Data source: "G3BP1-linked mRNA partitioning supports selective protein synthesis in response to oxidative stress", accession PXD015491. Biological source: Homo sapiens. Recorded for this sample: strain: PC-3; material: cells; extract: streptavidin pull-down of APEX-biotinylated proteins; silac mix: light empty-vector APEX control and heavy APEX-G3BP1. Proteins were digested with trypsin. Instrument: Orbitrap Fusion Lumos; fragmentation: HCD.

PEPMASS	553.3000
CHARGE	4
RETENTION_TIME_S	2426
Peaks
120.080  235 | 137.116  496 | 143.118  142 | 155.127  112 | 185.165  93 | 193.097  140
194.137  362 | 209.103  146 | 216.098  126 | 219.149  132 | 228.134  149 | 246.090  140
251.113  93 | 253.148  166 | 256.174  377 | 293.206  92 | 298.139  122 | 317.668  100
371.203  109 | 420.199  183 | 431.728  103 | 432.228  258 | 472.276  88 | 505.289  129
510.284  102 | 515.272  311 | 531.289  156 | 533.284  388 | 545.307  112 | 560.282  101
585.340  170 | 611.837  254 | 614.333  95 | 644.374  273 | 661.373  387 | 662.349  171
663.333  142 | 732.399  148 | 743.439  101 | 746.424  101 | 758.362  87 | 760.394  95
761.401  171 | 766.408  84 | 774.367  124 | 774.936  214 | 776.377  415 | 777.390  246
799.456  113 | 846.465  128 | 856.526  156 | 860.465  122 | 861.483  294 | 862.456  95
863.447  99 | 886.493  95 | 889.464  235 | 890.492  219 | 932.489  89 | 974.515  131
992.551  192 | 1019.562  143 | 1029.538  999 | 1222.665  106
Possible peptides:
* AHGPGLEGGLVGK(+8)PAEFTIDTK(+8) (firm, 99%)
Theoretical neutral mass: 2209.1714 Da
Precursor error: -0.2 ppm
Bond coverage: 15 of 21
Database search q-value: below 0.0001
Organism: Homo sapiens
Residues the ladder does not order: A1-H2, G3-G5, G12-K13, A15-E16, T18-I19
Identified fragments:
imm(F)	120.08
y1-H2O	137.12
y1	155.13
int. GK(+8)	194.14
b2	209.10
int. GGL	228.13
y2	256.17
int. VGK(+8)	293.21
int. PAE	298.14
y3	371.20
b5	420.20
a6	505.29
y9²⁺	515.27
b6	533.28
y5	585.34
y11²⁺	611.84
y12²⁺	661.37
y6	732.40
y14²⁺	746.42
b9-H2O	758.36
y15²⁺	774.94
b9	776.38
b10	889.46
y8	932.49
y20-H2O²⁺	992.55
y9	1029.54
y11	1222.67